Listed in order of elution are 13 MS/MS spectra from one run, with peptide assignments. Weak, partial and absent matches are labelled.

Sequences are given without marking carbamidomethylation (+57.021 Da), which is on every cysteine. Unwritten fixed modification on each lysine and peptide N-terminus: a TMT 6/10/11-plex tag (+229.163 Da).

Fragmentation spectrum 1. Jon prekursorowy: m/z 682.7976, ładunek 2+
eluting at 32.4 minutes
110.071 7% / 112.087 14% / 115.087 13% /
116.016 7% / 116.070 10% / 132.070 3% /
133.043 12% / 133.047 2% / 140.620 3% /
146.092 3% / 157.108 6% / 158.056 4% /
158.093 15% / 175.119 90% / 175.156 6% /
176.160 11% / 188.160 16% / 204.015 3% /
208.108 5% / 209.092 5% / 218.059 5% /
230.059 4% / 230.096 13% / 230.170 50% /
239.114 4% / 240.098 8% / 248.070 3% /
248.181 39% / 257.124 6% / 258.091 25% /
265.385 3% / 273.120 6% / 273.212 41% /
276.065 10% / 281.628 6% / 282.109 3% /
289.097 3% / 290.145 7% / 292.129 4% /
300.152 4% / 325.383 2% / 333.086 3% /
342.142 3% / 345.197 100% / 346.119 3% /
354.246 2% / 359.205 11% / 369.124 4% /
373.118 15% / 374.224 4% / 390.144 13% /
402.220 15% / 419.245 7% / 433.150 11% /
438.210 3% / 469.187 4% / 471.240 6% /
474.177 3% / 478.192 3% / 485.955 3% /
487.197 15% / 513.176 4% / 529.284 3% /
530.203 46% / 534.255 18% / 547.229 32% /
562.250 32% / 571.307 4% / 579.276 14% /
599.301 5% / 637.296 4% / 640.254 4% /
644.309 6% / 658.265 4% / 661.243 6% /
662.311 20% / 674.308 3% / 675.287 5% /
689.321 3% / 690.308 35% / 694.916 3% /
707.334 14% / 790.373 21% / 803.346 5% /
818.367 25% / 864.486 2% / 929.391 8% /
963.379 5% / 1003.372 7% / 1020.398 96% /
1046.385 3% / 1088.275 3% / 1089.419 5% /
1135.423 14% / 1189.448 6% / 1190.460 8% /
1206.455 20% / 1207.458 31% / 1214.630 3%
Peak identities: 175.119: y1, 290.145: y2, 547.229: y4, 675.287: y5, 803.346: y6, 963.379: y7, 1020.398: y8, 345.197: b1, 402.220: b2, 562.250: b3, 690.308: b4, 818.367: b5, 157.108: y1-18, 158.093: y1-17, 273.120: y2-17, 433.150: y3-17, 530.203: y4-17, 658.265: y5-17, 1003.372: y8-17, 374.224: a2, 534.255: a3, 662.311: a4, 790.373: a5, 218.059: GC internal, 230.096: PC-28 internal, 248.070: CD-28 internal, 257.124: QQ internal, 258.091: PC internal, 276.065: CD internal, 289.097: CQ internal, 346.119: GCQ internal, 373.118: PCD internal, 474.177: GCQQ internal, 112.087: immonium R-17, 133.043: immonium C(cam), 230.170: tag ion
Putative peptide: N[Deamidated]GCQQPCDR (prob. 99%)

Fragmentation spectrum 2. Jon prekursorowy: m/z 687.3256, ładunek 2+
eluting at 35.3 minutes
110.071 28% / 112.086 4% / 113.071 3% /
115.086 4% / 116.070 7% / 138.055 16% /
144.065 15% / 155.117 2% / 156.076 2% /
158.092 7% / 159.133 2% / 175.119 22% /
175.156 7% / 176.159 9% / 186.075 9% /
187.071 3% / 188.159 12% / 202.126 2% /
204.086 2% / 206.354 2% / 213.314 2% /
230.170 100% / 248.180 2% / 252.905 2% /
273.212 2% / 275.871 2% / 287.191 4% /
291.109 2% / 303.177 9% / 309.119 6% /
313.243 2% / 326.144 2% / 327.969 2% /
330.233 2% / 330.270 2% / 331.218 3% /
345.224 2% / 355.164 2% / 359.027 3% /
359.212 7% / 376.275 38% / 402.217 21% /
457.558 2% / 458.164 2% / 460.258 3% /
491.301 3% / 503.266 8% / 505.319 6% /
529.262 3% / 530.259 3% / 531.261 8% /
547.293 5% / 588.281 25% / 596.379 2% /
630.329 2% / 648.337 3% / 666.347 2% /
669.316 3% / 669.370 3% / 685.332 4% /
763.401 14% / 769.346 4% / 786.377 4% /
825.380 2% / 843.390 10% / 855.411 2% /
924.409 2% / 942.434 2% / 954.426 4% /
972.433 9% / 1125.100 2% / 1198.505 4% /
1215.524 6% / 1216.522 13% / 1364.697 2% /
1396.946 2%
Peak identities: 175.119: y1, 303.177: y3, 786.377: y8, 843.390: y9, 972.433: y10, 287.191: b1, 402.217: b2, 531.261: b3, 588.281: b4, 685.332: b5, 855.411: b7, 942.434: b8, 158.092: y1-17, 769.346: y8-17, 825.380: y9-18, 954.426: y10-18, 503.266: a3, 112.086: immonium R-17, 230.170: tag ion
Putative peptide: GDEGPP[Oxidation]GSEGAR (prob. 70%) or anything else (prob. 30%)

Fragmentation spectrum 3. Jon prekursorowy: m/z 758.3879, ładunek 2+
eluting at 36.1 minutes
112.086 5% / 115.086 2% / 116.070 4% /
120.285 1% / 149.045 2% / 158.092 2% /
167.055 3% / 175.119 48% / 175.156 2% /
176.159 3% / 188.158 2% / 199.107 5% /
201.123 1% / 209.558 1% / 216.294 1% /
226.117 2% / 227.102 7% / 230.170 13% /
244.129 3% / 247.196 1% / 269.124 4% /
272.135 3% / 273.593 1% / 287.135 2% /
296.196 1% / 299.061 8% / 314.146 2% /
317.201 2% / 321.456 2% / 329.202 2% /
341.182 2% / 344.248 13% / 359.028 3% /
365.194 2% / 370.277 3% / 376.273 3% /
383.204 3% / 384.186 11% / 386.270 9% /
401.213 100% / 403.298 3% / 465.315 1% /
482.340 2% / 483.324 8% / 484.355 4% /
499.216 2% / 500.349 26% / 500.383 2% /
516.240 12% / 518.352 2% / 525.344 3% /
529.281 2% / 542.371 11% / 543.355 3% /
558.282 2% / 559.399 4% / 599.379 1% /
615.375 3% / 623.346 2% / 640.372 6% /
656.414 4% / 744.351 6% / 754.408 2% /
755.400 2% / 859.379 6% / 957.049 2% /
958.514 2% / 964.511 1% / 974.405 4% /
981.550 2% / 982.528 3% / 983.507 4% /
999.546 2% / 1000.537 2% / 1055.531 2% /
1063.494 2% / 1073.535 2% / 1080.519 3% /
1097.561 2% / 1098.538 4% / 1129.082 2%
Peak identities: 175.119: y1, 401.213: y3, 516.240: y4, 744.351: y6, 859.379: y7, 974.405: y8, 386.270: b1, 542.371: b2, 1000.537: b6, 558.282: b7^2, 158.092: y1-17, 287.135: y2-17, 383.204: y3-18, 384.186: y3-17, 499.216: y4-17, 525.344: b2-17, 640.372: b3-17, 754.408: b4-18, 755.400: b4-17, 982.528: b6-18, 983.507: b6-17, 1097.561: b7-18, 1098.538: b7-17, 199.107: PE-28 internal, 227.102: PE internal, 272.135: RN[Deamidated] internal, 112.086: immonium R-17, 230.170: tag ion
Putative peptide: RRN[Deamidated]DLDDPER (prob. 98%)

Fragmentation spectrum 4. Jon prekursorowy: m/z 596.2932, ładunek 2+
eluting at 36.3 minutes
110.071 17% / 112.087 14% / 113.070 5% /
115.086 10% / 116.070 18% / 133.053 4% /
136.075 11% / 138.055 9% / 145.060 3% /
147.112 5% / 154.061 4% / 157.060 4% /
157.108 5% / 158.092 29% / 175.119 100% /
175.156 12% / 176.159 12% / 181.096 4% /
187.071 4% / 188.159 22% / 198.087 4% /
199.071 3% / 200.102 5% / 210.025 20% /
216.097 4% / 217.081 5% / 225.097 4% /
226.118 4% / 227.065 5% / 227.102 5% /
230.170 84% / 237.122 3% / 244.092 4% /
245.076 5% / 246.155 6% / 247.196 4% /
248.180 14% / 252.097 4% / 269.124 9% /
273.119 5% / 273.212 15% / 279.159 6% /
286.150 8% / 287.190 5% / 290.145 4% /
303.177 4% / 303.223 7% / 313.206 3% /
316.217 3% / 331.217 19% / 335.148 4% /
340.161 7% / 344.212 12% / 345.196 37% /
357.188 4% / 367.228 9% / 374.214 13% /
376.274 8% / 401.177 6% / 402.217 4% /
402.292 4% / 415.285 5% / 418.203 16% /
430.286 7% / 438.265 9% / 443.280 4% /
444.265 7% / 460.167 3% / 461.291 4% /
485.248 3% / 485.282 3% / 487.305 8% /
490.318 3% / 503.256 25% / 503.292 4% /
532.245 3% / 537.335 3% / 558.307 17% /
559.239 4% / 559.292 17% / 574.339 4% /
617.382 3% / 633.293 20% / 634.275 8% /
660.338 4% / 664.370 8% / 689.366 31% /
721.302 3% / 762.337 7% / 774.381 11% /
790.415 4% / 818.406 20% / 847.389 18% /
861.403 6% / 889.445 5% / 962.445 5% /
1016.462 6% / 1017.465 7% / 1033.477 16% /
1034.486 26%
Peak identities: 175.119: y1, 290.145: y2, 418.203: y3, 532.245: y4, 633.293: y5, 847.389: y7, 345.196: b1, 444.265: b2, 559.292: b3, 660.338: b4, 774.381: b5, 1017.465: b7, 157.108: y1-18, 158.092: y1-17, 273.119: y2-17, 401.177: y3-17, 112.087: immonium R-17, 230.170: tag ion
Putative peptide: N[Deamidated]VDTNQDR (prob. 99%)

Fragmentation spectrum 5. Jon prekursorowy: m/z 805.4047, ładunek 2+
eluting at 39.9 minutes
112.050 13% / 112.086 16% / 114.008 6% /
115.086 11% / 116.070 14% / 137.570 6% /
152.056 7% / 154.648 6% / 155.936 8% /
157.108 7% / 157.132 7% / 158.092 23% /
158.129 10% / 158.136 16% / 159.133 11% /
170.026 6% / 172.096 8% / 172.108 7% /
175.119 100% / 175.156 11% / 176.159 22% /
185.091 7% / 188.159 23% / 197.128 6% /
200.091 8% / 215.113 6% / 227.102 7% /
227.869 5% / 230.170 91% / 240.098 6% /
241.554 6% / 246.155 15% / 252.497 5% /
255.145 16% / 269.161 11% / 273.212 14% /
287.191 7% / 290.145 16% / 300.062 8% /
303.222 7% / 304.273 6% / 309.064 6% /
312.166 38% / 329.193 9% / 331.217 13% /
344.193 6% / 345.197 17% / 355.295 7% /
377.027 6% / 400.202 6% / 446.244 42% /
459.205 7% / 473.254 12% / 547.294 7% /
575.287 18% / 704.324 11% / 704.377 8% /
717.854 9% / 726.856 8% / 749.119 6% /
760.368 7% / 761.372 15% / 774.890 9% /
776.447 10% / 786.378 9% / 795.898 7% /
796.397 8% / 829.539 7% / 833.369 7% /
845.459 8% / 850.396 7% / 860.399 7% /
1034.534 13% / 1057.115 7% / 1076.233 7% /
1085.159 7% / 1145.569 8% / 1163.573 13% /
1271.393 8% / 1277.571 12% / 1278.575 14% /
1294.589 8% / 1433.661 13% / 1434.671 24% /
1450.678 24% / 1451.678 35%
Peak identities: 175.119: y1, 290.145: y2, 776.447: y4, 1034.534: y6, 1163.573: y7, 331.217: b1, 446.244: b2, 575.287: b3, 704.324: b4, 833.369: b5, 717.854: b8^2, 157.108: y1-18, 158.092: y1-17, 1145.569: y7-18, 303.222: a1, 547.294: a3, 795.898: precursor-18^2, 796.397: precursor-17^2, 112.086: immonium R-17, 230.170: tag ion
Putative peptide: TDEEEKEDR via the M+1 peak (prob. 90%)

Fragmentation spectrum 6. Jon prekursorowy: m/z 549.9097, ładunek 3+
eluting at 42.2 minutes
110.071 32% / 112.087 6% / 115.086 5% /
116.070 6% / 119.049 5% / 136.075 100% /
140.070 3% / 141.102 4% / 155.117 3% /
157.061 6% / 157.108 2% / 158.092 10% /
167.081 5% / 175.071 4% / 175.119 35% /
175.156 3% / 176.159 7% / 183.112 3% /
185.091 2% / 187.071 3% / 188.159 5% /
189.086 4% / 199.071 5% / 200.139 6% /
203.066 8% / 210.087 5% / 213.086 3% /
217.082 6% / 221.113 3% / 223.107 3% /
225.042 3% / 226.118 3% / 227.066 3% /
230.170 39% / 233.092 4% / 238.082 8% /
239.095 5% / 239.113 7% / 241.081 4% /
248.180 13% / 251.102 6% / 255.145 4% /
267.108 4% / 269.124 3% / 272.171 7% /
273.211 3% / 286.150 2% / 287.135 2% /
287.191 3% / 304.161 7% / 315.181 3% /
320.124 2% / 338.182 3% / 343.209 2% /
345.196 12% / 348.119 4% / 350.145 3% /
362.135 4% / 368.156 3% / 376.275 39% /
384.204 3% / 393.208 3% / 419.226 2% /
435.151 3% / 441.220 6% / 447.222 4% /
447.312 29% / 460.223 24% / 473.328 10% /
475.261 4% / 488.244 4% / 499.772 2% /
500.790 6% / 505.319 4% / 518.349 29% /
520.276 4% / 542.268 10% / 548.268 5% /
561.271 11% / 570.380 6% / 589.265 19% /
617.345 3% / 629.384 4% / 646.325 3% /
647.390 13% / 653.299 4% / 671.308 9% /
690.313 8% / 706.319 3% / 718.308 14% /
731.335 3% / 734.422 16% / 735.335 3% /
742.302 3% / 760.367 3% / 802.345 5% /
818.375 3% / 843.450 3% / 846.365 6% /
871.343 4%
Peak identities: 175.119: y1, 304.161: y2, 441.220: y3, 221.113: y3^2, 542.268: y4, 671.308: y5, 802.345: y6, 345.196: b1, 460.223: b2, 589.265: b3, 718.308: b4, 846.365: b5, 157.108: y1-18, 158.092: y1-17, 286.150: y2-18, 287.135: y2-17, 653.299: y5-18, 561.271: a3, 690.313: a4, 818.375: a5, 350.145: ETH-18 internal, 362.135: MET internal, 368.156: ETH internal, 110.071: immonium H, 112.087: immonium R-17, 230.170: tag ion
Putative peptide: N[Deamidated]DEEQMETHER (prob. 99%)

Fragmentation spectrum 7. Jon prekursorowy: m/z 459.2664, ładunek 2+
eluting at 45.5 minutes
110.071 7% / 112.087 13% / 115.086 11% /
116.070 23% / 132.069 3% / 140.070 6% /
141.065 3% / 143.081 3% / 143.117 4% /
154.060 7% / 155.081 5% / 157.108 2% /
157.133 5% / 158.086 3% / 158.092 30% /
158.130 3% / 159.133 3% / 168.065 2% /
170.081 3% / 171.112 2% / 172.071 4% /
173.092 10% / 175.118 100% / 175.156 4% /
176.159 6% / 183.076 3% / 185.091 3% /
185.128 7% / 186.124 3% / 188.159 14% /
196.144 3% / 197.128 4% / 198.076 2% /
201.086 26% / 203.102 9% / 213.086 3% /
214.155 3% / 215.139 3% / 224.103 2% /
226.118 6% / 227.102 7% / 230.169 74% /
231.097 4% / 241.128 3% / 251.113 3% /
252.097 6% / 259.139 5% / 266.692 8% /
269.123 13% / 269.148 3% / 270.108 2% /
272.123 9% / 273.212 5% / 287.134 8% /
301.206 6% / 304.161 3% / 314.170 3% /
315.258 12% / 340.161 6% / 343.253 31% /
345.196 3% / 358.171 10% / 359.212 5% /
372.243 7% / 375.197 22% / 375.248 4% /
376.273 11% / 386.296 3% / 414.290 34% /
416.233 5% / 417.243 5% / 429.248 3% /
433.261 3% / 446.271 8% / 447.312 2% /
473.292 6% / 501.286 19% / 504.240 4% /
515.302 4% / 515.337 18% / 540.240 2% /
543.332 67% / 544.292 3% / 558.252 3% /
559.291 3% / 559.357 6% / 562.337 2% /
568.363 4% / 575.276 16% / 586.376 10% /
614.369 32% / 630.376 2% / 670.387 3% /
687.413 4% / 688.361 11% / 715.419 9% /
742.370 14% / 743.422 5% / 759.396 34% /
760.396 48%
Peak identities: none
Putative peptide: no reliable match

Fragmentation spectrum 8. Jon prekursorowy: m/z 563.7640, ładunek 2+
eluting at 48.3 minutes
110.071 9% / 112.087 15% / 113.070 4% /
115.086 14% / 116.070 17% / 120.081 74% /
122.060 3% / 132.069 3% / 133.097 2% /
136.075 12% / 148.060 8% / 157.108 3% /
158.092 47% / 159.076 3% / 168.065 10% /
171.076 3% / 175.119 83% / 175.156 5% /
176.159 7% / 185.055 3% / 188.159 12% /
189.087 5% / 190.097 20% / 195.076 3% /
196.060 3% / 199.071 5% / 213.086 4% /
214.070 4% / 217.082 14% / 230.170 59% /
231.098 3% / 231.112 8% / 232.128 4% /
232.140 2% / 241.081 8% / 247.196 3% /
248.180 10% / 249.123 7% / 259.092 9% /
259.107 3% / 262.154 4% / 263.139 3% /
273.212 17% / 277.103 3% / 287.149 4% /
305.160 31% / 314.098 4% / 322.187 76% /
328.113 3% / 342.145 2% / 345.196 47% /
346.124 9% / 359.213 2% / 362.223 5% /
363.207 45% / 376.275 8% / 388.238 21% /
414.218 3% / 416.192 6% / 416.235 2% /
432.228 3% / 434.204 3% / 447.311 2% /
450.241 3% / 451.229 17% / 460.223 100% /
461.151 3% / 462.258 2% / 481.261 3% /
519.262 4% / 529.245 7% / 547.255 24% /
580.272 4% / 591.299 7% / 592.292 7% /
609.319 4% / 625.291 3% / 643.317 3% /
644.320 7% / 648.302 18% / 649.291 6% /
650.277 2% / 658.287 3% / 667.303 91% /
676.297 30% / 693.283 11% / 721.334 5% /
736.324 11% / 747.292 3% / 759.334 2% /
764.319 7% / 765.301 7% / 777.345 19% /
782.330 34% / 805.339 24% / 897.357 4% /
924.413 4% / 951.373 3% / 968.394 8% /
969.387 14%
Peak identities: 175.119: y1, 322.187: y2, 451.229: y3, 580.272: y4, 667.303: y5, 782.330: y6, 345.196: b1, 460.223: b2, 547.255: b3, 676.297: b4, 805.339: b5, 157.108: y1-18, 158.092: y1-17, 305.160: y2-17, 434.204: y3-17, 649.291: y5-18, 650.277: y5-17, 764.319: y6-18, 765.301: y6-17, 529.245: b3-18, 658.287: b4-18, 432.228: a2, 519.262: a3, 648.302: a4, 777.345: a5, 189.087: SE-28 internal, 199.071: SE-18 internal, 217.082: SE internal, 231.098: EE-28 internal, 241.081: EE-18 internal, 259.092: EE internal, 328.113: SEE-18 internal, 346.124: SEE internal, 461.151: N[Deamidated]SEE internal, 112.087: immonium R-17, 120.081: immonium F, 230.170: tag ion
Putative peptide: DN[Deamidated]SEEFR (prob. 99%)

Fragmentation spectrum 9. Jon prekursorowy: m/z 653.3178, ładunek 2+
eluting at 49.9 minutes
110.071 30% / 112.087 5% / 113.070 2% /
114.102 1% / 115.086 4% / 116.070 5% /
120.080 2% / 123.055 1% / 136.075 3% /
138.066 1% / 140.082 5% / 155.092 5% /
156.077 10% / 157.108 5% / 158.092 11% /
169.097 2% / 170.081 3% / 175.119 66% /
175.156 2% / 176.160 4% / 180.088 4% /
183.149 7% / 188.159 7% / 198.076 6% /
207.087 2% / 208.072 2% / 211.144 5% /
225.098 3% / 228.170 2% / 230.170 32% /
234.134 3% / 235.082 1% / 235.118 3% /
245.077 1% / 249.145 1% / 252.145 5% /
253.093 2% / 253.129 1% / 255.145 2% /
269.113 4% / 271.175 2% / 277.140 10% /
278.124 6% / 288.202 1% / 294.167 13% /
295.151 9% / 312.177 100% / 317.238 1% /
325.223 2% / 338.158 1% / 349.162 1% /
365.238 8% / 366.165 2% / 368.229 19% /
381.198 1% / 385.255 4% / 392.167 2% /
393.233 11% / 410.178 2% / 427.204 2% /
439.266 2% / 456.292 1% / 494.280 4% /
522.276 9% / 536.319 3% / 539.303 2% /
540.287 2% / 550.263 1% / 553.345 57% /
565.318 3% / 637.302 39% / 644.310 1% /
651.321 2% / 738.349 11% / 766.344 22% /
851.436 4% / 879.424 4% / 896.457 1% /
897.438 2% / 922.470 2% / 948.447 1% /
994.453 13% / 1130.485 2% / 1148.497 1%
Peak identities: 175.119: y1, 312.177: y2, 427.204: y3, 540.287: y4, 393.233: b1, 522.276: b2, 637.302: b3, 766.344: b4, 879.424: b5, 994.453: b6, 157.108: y1-18, 158.092: y1-17, 294.167: y2-18, 295.151: y2-17, 410.178: y3-17, 651.321: y5-18, 365.238: a1, 494.280: a2, 738.349: a4, 851.436: a5, 644.310: precursor-18^2, 225.098: N[Deamidated]H-28 internal, 245.077: ED internal, 253.093: N[Deamidated]H internal, 110.071: immonium H, 112.087: immonium R-17, 136.075: immonium Y, 230.170: tag ion
Putative peptide: YEDEIN[Deamidated]HR (prob. 99%)

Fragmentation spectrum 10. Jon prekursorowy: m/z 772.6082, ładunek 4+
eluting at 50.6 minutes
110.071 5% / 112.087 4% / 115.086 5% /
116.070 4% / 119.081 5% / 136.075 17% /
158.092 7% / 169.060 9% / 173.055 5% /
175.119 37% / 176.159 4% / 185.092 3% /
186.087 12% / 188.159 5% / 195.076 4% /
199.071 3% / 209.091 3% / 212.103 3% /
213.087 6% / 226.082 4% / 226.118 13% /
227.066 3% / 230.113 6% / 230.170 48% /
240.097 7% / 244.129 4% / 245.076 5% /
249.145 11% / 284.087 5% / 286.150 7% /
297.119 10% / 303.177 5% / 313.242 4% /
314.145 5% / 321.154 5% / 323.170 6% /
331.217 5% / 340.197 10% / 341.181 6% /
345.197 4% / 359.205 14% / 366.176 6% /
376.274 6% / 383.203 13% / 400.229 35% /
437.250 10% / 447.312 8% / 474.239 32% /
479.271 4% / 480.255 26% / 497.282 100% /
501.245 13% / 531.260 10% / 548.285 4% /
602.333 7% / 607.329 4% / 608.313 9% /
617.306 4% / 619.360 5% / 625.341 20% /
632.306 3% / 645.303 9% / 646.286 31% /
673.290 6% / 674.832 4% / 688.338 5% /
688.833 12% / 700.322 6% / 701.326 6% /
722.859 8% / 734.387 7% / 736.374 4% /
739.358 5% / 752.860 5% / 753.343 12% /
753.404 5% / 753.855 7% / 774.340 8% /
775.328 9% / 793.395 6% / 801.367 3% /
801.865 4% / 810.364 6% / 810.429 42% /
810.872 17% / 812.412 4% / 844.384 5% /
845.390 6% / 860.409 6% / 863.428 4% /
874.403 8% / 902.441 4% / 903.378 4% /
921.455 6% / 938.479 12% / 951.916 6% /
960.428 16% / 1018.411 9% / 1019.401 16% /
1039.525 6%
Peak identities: 175.119: y1, 303.177: y2, 400.229: y3, 497.282: y4, 249.145: y4^2, 625.341: y5, 753.404: y6, 938.479: y8, 1039.525: y9, 474.239: b2, 531.260: b3, 646.286: b4, 775.328: b5, 1019.401: b7, 688.833: b8^2, 874.403: b11^2, 960.428: b13^2, 158.092: y1-17, 286.150: y2-17, 383.203: y3-17, 479.271: y4-18, 480.255: y4-17, 608.313: y5-17, 736.374: y6-17, 793.395: y7-17, 921.455: y8-17, 801.367: b10-18^2, 801.865: b10-17^2, 951.916: b13-17^2, 331.217: a1, 173.055: DG internal, 186.087: QG internal, 212.103: TQ-18 internal, 226.118: QP internal, 227.066: N[Deamidated]E-18 internal, 230.113: TQ internal, 245.076: N[Deamidated]E internal, 314.145: QGQ internal, 323.170: QPP internal, 602.333: EDK internal, 112.087: immonium R-17, 230.170: tag ion
Putative peptide: EDGN[Deamidated]EEDKENQGDETQGQQPPQR (prob. 55%) or EDGNEEDKEN[Deamidated]QGDETQGQQPPQR (prob. 40%)
Positional isomers that this scan does not fully resolve.

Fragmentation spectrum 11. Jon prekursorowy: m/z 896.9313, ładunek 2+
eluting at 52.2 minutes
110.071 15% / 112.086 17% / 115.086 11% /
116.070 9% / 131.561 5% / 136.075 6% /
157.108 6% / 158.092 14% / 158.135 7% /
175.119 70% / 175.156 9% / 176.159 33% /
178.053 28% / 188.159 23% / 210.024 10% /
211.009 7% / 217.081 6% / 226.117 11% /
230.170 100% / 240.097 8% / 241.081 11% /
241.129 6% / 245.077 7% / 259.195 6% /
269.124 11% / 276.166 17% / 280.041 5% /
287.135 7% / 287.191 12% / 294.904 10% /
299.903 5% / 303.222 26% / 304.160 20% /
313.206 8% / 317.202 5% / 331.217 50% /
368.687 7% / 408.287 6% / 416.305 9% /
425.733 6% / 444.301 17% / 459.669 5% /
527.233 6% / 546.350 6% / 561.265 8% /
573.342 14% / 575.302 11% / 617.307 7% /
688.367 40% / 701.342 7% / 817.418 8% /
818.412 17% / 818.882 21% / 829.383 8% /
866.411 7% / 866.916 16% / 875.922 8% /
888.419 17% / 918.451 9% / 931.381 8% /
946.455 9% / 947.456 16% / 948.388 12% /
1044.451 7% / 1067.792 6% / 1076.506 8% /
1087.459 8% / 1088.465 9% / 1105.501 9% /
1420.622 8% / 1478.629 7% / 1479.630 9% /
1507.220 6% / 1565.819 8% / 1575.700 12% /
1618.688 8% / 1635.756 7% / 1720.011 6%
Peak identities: 175.119: y1, 304.160: y2, 331.217: b1, 444.301: b2, 573.342: b3, 688.367: b4, 817.418: b5, 946.455: b6, 157.108: y1-18, 158.092: y1-17, 287.135: y2-17, 829.383: y6-17, 1087.459: y8-17, 303.222: a1, 416.305: a2, 112.086: immonium R-17, 230.170: tag ion, 947.456: b6 13C, 1088.465: y8-17 13C
Putative peptide: TLEDEEEQERER via the M+1 peak (prob. 99%)

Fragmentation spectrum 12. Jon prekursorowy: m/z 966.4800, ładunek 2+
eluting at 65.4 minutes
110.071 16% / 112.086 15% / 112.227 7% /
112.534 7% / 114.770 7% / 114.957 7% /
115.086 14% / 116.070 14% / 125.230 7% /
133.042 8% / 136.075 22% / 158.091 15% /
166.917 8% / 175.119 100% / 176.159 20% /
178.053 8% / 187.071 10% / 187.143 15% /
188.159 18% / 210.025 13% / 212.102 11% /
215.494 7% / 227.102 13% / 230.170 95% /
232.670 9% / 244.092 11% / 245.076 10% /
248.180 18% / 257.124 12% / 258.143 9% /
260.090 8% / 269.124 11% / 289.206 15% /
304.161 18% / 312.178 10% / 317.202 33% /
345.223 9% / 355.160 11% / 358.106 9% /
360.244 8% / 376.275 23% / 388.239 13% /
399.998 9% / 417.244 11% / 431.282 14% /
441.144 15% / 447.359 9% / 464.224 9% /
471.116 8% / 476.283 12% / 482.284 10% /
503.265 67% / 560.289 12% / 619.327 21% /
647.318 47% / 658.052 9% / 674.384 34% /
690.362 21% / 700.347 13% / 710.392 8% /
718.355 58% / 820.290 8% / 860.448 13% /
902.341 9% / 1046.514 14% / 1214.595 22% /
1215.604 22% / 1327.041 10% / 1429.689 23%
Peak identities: 175.119: y1, 304.161: y2, 417.244: y3, 674.384: y6, 860.448: y8, 1046.514: y10, 1214.595: y12, 1429.689: y15, 317.202: b1, 388.239: b2, 503.265: b3, 560.289: b4, 647.318: b5, 718.355: b6, 158.091: y1-17, 700.347: b6-18, 289.206: a1, 360.244: a2, 619.327: a5, 690.362: a6, 187.071: AD internal, 244.092: ADG internal, 258.143: GVT internal, 260.090: DGS internal, 355.160: PAGE internal, 112.086: immonium R-17, 230.170: tag ion, 1215.604: y12 13C
Putative peptide: SADGSAPAGEGEGVTLQ[Deamidated]R (prob. 99%)

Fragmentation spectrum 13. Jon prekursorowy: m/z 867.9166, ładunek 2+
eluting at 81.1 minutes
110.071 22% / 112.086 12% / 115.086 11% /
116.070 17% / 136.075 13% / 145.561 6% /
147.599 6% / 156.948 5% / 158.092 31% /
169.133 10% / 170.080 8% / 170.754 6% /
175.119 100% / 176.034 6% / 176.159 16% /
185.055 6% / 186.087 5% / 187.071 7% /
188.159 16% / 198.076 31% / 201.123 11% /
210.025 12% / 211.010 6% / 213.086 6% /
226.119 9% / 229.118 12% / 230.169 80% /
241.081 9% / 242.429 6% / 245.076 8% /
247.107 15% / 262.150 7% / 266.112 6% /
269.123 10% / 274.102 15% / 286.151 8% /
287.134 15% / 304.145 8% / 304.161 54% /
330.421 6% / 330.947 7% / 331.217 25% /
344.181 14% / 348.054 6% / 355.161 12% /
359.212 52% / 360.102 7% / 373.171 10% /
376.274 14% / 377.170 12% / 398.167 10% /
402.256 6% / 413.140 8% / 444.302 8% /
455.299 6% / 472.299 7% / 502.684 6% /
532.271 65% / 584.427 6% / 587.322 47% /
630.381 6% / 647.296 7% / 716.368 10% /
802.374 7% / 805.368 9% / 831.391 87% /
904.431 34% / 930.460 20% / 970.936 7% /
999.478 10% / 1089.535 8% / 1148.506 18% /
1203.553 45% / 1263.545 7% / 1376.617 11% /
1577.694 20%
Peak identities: 175.119: y1, 304.161: y2, 532.271: y4, 647.296: y5, 805.368: y7, 904.431: y8, 1148.506: y10, 1376.617: y12, 359.212: b1, 472.299: b2, 587.322: b3, 716.368: b4, 831.391: b5, 930.460: b6, 1203.553: b9, 158.092: y1-17, 286.151: y2-18, 287.134: y2-17, 999.478: b7-18, 331.217: a1, 444.302: a2, 187.071: AD internal, 201.123: LN[Deamidated]-28 internal, 229.118: LN[Deamidated] internal, 245.076: N[Deamidated]E internal, 274.102: SAD internal, 360.102: N[Deamidated]ED internal, 373.171: DVSA internal, 112.086: immonium R-17, 230.169: tag ion
Putative peptide: ELN[Deamidated]EDVSADVEER (prob. 99%)

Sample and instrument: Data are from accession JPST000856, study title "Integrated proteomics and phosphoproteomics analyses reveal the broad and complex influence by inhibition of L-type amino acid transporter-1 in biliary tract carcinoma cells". Species: Homo sapiens. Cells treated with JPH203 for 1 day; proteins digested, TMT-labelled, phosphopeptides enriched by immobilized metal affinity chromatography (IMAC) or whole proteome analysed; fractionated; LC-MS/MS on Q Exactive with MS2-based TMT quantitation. Experimental condition: strain: KKU-213; material: biliary tract cancer cells; extract: whole proteome. Proteolysis: trypsin. MS/MS acquired on Q Exactive.